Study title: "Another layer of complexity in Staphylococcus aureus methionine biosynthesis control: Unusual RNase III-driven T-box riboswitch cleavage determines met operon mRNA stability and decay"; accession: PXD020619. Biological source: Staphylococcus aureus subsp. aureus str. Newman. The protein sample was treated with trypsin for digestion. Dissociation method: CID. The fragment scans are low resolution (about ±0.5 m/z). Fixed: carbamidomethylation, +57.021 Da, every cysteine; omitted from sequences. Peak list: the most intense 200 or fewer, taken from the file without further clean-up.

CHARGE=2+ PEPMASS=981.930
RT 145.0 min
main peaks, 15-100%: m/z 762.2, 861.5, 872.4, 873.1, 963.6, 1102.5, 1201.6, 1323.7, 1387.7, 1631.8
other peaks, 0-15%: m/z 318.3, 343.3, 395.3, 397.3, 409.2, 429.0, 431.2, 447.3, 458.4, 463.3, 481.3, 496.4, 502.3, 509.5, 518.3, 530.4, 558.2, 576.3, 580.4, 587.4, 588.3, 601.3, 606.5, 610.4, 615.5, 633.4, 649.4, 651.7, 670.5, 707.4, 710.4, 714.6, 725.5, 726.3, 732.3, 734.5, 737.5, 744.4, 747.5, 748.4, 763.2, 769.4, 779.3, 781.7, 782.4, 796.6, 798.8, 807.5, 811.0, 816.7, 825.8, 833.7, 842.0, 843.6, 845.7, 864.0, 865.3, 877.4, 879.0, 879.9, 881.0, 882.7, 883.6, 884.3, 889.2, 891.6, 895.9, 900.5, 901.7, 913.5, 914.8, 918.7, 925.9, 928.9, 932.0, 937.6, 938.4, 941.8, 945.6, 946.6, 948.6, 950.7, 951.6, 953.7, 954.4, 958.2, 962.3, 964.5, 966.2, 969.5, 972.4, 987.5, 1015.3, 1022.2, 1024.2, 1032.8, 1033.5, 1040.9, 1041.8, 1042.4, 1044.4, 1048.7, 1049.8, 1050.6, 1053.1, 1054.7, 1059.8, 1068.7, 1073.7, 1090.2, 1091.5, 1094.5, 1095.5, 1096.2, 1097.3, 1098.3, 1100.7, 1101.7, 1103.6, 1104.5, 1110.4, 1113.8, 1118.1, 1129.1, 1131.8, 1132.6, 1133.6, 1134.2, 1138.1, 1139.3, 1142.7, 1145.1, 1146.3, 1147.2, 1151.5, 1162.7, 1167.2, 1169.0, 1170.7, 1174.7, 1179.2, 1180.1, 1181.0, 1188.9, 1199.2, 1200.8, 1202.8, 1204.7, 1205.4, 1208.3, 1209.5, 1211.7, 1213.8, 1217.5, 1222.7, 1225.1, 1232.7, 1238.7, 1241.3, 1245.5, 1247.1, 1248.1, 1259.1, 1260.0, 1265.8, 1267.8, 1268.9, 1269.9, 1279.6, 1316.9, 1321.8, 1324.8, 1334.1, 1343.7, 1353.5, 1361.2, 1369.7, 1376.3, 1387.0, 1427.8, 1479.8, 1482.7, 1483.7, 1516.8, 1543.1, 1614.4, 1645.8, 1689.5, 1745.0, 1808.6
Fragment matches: {"318.3": "y2 +YK[Label:13C(6)15N(2)]", "481.3": "y3 +Y", "610.4": "y4 +E", "725.5": "y5 +D", "872.4": "y6 +F", "987.5": "y7 +D", "1102.5": "y8 +D", "1201.6": "y9 +V", "1387.7": "y10 +W", "1516.8": "y11 +E", "1631.8": "y12 +D", "873.1": "y13++ +I", "447.3": "b4", "576.3": "b5 +E", "861.5": "b7 +WV", "1091.5": "b9 +DD", "1238.7": "b10 +F", "1482.7": "b12 +DE", "1645.8": "b13 +Y", "707.4": "y5-H2O", "969.5": "y7-H2O", "744.4": "b6-H2O", "734.5": "a6", "1103.6": "y8 13C", "1202.8": "y9 13C", "1483.7": "b12 13C"}
Best hit: AFIDEWVDDFDEYYK[Label:13C(6)15N(2)]
Probability correct: 99%
Modified residues: a heavy SILAC label on K15
Monoisotopic mass: 1961.8451 Da
Bonds covered: 12 of 14
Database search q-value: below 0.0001
From protein: Putative formate dehydrogenase SAV2309 (SAV2309, Q931G2)
Precursor neutral mass: 1961.845 Da
Order not shown by the fragments: A1-F2, Y14-K15